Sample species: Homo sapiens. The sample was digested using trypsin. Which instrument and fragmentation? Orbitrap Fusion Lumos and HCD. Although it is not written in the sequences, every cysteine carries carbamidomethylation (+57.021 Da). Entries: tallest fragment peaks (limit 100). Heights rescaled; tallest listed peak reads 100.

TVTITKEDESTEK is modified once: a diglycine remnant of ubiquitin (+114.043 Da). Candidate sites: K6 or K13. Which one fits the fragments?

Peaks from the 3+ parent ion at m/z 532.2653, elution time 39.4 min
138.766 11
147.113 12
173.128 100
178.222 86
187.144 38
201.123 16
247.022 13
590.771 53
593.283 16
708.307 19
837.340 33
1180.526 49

Placement on K6 fits y5 at 593.283, y6 at 708.307 and y7 at 837.340; placement on K13 does not. TVTITK(gg)EDESTEK, modified at K6.

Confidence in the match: firm
Fragment matches:
173.128 a2
590.771 y9 2+
1180.526 y9
837.340 y7
708.307 y6
201.123 b2
593.283 y5
147.113 y1